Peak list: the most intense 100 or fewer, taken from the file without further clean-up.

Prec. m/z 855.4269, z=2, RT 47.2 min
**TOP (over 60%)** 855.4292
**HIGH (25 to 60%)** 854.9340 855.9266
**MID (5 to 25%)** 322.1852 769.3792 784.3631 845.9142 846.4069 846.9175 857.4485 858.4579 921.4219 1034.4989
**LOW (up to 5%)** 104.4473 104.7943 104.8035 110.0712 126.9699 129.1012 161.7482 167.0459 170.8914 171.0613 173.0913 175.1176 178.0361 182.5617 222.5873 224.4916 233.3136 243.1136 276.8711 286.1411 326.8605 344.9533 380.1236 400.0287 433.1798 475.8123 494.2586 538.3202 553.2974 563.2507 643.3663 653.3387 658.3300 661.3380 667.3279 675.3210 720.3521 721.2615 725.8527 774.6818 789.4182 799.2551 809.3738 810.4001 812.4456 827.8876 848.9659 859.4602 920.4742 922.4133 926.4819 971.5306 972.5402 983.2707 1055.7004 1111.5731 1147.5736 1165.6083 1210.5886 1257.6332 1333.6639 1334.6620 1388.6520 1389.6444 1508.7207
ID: TAGFWIIHPYSDFR, near certain
Modified residues: none
Molecular formula: C83H112N20O20
Intensity explained: 18%
Bond coverage: 8 of 13
Neutral mass: 1708.839 Da
Assignments:
y_7	921.4219
y_6	784.3631
y_8	1034.4989
y_2	322.1852
y_12(2+)	769.3792
b_8	926.4819
y_10	1333.6639
b_12 M+1	1389.6444
y_10(2+)	667.3279
b_12	1388.6520
y_9	1147.5736
b_7	789.4182
b_2	173.0913
y_10 M+1	1334.6620
b_6-18	658.3300
b_5	563.2507
y_1	175.1176
imm(H)	110.0712

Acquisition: Experimental condition: run type: standard. Spectra were acquired by HCD fragmentation. These are synthetic peptides, not a digest.